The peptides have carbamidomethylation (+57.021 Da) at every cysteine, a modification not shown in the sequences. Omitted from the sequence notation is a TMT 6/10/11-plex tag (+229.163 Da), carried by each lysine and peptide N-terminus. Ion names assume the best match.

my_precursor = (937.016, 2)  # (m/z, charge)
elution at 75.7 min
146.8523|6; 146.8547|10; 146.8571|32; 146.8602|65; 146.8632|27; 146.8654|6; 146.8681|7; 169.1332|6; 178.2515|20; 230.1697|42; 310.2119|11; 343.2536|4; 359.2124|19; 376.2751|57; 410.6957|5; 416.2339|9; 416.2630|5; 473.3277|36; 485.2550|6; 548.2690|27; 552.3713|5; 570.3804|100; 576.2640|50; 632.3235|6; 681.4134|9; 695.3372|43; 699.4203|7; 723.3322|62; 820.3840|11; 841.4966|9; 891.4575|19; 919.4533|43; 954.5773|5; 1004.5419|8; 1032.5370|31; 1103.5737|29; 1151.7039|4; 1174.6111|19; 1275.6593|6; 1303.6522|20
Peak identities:
| m/z | ion |
|---|---|
| 376.2751 | y1 +K |
| 473.3277 | y2 +P |
| 570.3804 | y3 +P |
| 699.4203 | y4 +E |
| 841.4966 | y6 +AA |
| 954.5773 | y7 +L |
| 359.2124 | b1 +E |
| 416.2339 | b2 +G |
| 576.2640 | b3 +C |
| 723.3322 | b4 +F |
| 820.3840 | b5 +P |
| 919.4533 | b6 +V |
| 1032.5370 | b7 +L |
| 1103.5737 | b8 +A |
| 1174.6111 | b9 +A |
| 1303.6522 | b10 +E |
| 552.3713 | y3-H2O |
| 681.4134 | y4-H2O |
| 548.2690 | a3 |
| 695.3372 | a4 |
| 891.4575 | a6 |
| 1004.5419 | a7 |
| 1275.6593 | a10 |
| 310.2119 | PVL internal |
| 230.1697 | cleaved tag |
Suggested sequence: EGCFPVLAAEPPK (prob. 0.99)
PTMs: only the fixed ones; Chemical formula: C80[13C]8H139N17[15N]2O23S; Calculated mass: 1872.0221 Da; Backbone bonds with an ion: 12 of 12; From protein: Beta-crystallin B1 (CRYBB1, P07318); Taxon: Bos taurus; Observed mass: 1872.017 Da; Residues the ladder does not order: none

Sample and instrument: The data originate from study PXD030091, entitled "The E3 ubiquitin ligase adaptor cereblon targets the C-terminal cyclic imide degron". The study's record names Homo sapiens and Bos taurus. Recorded for this sample: material: eye lens; extract: tryptic peptides, high-pH reversed-phase fraction; fraction: 4. The protease here was trypsin. Instrument: Orbitrap Fusion Lumos; fragmentation: HCD.